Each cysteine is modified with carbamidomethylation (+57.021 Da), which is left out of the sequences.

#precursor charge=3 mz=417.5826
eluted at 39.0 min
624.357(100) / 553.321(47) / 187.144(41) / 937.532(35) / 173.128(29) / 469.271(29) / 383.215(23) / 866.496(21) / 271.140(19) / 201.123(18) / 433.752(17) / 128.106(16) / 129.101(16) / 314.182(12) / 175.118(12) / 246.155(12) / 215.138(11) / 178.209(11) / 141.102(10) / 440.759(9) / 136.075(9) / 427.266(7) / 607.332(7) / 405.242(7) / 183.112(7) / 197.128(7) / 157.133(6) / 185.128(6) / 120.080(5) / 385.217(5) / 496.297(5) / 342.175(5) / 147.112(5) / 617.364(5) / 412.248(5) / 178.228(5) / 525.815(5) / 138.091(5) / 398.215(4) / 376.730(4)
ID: VTIAK(gg)AGIHAR
How sure: near certain, 99%
Mass error: +0.4 ppm
Bonds covered: 9 of 10
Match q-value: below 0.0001
Source protein: DNA replication licensing factor MCM3 (MCM3, P25205)
Protein positions: 431-441
Peak annotations:
624.357(100) <y6> / 553.321(47) <y5> / 187.144(41) <internal-TI-28> / 937.532(35) <y8> / 173.128(29) <a2> / 469.271(29) <y8(2+)> / 383.215(23) <y3> / 866.496(21) <y7> / 271.140(19) <none> / 201.123(18) <b2> / 433.752(17) <y7(2+)> / 128.106(16) <none> / 129.101(16) <none> / 314.182(12) <internal-AK(gg)> / 175.118(12) <y1> / 246.155(12) <y2> / 215.138(11) <internal-TI> / 178.209(11) <none> / 141.102(10) <none> / 440.759(9) <none> / 136.075(9) <none> / 427.266(7) <internal-IAK(gg)> / 607.332(7) <y6-17> / 405.242(7) <none> / 183.112(7) <b2-18> / 197.128(7) <internal-TI-18> / 157.133(6) <internal-IA-28> / 185.128(6) <internal-IA> / 120.080(5) <none> / 385.217(5) <internal-AK(gg)A> / 496.297(5) <y4> / 342.175(5) <none> / 147.112(5) <none> / 617.364(5) <none> / 412.248(5) <none> / 178.228(5) <none> / 525.815(5) <y9(2+)> / 138.091(5) <none> / 398.215(4) <none> / 376.730(4) <none>

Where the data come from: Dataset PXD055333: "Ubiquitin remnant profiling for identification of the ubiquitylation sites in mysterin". Species sampled: Homo sapiens. Experimental condition: strain: HEK293T; material: cells; genotype: mysterin RING finger mutant (H4014N) overexpression; extract: K-ε-GG ubiquitin remnant peptide enrichment. Cleaved with trypsin. Instrument = Orbitrap Fusion Lumos; fragmentation = HCD.